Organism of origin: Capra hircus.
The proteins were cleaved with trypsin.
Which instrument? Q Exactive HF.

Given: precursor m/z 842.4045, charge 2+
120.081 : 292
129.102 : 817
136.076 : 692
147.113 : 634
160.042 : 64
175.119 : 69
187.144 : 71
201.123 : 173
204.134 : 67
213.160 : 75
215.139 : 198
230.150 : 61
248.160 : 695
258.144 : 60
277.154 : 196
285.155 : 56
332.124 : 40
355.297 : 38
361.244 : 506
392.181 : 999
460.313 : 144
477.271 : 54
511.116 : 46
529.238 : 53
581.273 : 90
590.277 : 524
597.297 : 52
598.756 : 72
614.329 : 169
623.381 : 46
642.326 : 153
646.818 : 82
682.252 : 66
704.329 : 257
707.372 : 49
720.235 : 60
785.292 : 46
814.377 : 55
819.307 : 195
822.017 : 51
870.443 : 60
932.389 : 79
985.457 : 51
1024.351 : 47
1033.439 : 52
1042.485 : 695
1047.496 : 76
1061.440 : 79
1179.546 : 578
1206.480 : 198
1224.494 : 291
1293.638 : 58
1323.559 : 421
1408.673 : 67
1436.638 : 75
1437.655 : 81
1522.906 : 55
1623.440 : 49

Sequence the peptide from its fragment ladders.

Precursor: m/z 842.4045; charge: 2+; neutral mass: 1682.794 Da.

Reading the y ions from the C-terminus, with water plus a proton (19.018) as the start:
y1 147.113: +128.095 = K
y2 248.160: +101.047 = T
y3 361.244: +113.084 = L/I
y4 460.313: +99.069 = V
y5 623.381: +163.068 = Y
y7 870.443: +247.062 = possibly C(+57.02) + S
y8 985.457: +115.014 = D
y9 1042.485: +57.028 = G
y10 1179.546: +137.061 = H
The gap from the last y ion to the whole peptide (MH+) is 504.26, which corresponds to a stretch of undetermined residues

The b series goes from the N-terminus, and its starting value is a proton (1.007):
b2 277.154: +276.147 = possibly L/I + Y
b3 392.181: +115.027 = D
b5 642.326: +250.145 = possibly H + L/I
b7 814.377: +172.051 = possibly D + G
b9 1061.440: +247.063 = possibly C(+57.02) + S
b10 1224.494: +163.054 = Y
b11 1323.559: +99.065 = V
b12 1436.638: +113.079 = L/I
MH+ - H2O - last b ion: 229.15 = possibly K + T

b 392.181 plus y 1179.546 differs from the neutral mass plus two protons by 113.08 = L/I

What the steps support is [gap 276.147]DLHGD[gap 247.063]YVLTK; they leave the rest open. L stands for leucine or isoleucine, which have the same mass.

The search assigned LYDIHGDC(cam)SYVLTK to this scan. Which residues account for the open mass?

- LY: calculated 276.147, observed 276.147
- C(cam)S: calculated 247.063, observed 247.063
The peptide's calculated mass is 1682.797 Da.

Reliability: 0.99
Fragment ions: 129.102 y1-H2O, 136.076 imm. Y, 147.113 y1, 187.144 int LT-CO, 213.160 int VL, 215.139 int LT, 230.150 y2-H2O, 248.160 y2, 277.154 b2, 361.244 y3, 392.181 b3, 460.313 y4, 477.271 int YVLT, 529.238 int YDIH, 581.273 y10-H2O^2+, 590.277 y10^2+, 614.329 a5, 623.381 y5, 642.326 b5, 646.818 y11^2+, 704.329 y12^2+, 814.377 b7, 870.443 y7, 985.457 y8, 1033.439 a9, 1042.485 y9, 1061.440 b9, 1179.546 y10, 1206.480 b10-H2O, 1224.494 b10, 1323.559 b11, 1436.638 b12